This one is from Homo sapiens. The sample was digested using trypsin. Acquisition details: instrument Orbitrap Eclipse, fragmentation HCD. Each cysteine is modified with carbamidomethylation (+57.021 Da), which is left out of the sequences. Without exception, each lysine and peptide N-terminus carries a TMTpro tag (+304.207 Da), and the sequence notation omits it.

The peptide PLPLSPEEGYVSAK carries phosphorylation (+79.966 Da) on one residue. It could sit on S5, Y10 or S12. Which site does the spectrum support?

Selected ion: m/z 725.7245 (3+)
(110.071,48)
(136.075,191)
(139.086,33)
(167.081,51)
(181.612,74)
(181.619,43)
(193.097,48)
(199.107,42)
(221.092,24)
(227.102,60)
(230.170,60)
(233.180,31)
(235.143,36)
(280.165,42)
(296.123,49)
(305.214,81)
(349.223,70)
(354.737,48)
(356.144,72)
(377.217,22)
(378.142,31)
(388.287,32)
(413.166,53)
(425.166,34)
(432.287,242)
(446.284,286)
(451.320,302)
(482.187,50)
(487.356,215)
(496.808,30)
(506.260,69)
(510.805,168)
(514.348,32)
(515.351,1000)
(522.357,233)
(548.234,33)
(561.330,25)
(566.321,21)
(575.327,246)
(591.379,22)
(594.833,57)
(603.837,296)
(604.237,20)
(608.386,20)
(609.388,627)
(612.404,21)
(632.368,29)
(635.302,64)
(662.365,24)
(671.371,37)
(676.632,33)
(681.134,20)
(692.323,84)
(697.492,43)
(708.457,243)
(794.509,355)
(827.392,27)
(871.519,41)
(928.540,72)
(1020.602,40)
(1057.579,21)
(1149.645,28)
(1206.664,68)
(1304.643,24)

Take y5 at 871.519, y6 at 928.540 and b9 at 1304.643: this evidence fits S5 and not Y10. Looking at y3 at 609.388, y4 at 708.457 and y6 at 928.540, the match is with S5, not with S12. The modification is assigned to S5: PLPLS[Phospho]PEEGYVSAK.

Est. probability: 0.99
Annotation:
515.351,b2
609.388,y3
794.509,b5-H3PO4
451.320,y1
708.457,y4
522.357,y2
487.356,a2
136.075,immonium Y
305.214,whole tag
356.144,int PEE
928.540,y6
1206.664,b9-H3PO4
227.102,int PE
413.166,int PEEG
193.097,int GY-CO
199.107,int PE-CO
871.519,y5
1020.602,b7-H3PO4
378.142,int PLS[Phospho]
1149.645,b8-H3PO4
1304.643,b9
221.092,int GY
591.379,y3-H2O
1057.579,y7
612.404,b3
604.237,int PLS[Phospho]PE